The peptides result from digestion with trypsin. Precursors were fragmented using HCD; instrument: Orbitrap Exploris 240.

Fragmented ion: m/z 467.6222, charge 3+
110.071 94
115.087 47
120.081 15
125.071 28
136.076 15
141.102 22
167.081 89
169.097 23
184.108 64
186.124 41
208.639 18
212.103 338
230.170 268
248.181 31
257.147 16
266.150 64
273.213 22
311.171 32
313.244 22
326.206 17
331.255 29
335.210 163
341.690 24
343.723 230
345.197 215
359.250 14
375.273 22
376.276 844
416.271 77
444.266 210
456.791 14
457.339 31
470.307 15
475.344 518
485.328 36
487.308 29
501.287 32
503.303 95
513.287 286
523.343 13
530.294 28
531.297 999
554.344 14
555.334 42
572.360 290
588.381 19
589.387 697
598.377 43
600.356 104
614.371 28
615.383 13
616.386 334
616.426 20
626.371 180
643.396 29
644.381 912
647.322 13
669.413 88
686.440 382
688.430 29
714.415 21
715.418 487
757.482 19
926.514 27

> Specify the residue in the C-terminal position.
K, that is, lysine.

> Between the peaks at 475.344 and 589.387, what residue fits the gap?
The gap amounts to 114.043; the matching residue is asparagine (N) at residue mass 114.043.

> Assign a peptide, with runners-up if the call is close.
(tmt)-DVSLAPNVK(tmt)
Confidence in the match: 99%
Close rivals: n/a

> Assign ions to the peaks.
141.102 = AP-CO internal; 169.097 = AP internal; 184.108 = PN-CO internal; 212.103 = PN internal; 230.170 = tag ion; 311.171 = PNV internal; 335.210 = y4-NH3²⁺; 343.723 = y4²⁺; 345.197 = b1; 359.250 = y1-NH3; 376.276 = y1; 416.271 = a2; 444.266 = b2; 475.344 = y2; 503.303 = a3; 513.287 = b3-H2O; 531.297 = b3; 572.360 = y3-NH3; 589.387 = y3; 616.386 = a4; 626.371 = b4-H2O; 644.381 = b4; 669.413 = y4-NH3; 686.440 = y4; 715.418 = b5; 757.482 = y5; 926.514 = b7